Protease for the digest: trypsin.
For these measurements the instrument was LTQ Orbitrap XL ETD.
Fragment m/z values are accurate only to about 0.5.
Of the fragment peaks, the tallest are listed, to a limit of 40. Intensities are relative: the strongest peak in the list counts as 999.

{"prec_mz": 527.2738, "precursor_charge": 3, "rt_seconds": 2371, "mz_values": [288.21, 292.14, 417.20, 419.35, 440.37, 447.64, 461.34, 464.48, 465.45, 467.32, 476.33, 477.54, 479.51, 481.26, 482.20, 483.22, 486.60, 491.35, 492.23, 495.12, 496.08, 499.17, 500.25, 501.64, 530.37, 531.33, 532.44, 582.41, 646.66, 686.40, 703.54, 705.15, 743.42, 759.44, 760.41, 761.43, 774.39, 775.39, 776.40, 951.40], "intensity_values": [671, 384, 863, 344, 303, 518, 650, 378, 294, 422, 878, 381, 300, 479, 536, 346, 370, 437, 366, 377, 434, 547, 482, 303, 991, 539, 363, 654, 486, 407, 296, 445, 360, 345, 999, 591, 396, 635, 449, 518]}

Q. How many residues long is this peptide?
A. 15 residues in total.

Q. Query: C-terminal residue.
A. It is arginine (R).

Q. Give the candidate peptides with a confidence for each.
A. AVHEEAAEGGVLEIR (almost certain)

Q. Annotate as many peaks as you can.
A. 530.37: y4, 476.33: b10 2+, 417.20: y3, 288.21: y2, 582.41: b12 2+, 447.64: b9 2+, 951.40: b10, 646.66: b13 2+, 686.40: y6, 743.42: y7, 419.35: b8 2+, 703.54: b14 2+

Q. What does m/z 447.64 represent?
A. Peak at m/z 447.64, assigned b9 2+: the first 9 residues (AVHEEAAEG), charge 2+.

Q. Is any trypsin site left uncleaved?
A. No.